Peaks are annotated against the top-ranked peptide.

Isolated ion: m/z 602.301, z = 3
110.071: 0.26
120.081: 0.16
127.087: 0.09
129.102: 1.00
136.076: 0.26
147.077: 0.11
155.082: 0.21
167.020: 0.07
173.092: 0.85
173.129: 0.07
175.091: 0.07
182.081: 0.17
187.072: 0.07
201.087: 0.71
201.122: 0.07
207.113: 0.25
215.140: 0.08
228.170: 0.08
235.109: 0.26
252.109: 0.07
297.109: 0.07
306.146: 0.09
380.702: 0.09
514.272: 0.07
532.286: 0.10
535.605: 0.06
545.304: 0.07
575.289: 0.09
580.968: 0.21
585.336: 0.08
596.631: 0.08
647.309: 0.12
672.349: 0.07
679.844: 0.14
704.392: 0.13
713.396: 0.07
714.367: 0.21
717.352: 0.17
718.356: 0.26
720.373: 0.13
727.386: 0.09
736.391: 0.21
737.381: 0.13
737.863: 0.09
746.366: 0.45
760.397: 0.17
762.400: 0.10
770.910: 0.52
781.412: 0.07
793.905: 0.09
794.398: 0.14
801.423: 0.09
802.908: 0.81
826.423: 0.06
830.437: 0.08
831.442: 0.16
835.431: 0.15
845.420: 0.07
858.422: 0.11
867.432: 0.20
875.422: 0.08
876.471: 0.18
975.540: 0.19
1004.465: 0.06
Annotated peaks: [(532.286, "y4"), (647.309, "y5"), (760.397, "y6"), (380.702, "y6^2"), (875.422, "y7"), (1004.465, "y8"), (746.366, "y12^2"), (802.908, "y13^2"), (535.605, "y13^3"), (867.432, "y14^2"), (201.087, "b2"), (801.423, "b7"), (514.272, "y4-H2O"), (714.367, "y12-CH4SO^2"), (770.910, "y13-CH4SO^2"), (793.905, "y13-H2O^2"), (794.398, "y13-NH3^2"), (835.431, "y14-CH4SO^2"), (858.422, "y14-H2O^2"), (173.092, "a2"), (580.968, "precursor-CH4SO^3"), (596.631, "precursor-NH3^3")]
Sequences that fit: {"AEIARLM(ox)EDLDRNKD": 0.99}
PTMs: oxidation on M7; Molecular formula: C73H125N23O28S; Calculated mass: 1803.8785 Da; Bonds covered: 8 of 14; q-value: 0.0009; Protein's organism: Homo sapiens; Observed mass: 1803.881 Da; Order taken from the database: A4-M7, R12-D15

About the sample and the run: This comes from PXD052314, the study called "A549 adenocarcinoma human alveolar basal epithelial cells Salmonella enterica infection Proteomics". Organisms in this study: Escherichia coli and Homo sapiens. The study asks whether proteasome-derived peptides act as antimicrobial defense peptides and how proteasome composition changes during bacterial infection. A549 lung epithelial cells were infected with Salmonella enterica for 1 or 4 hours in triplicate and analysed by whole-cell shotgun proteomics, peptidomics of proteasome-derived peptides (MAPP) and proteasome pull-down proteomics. Experimental condition: strain: A549; material: cells. No enzymatic digestion preceded the measurement of these peptides. Mass spectrometer: Orbitrap Exploris 480. Fragmentation method: HCD.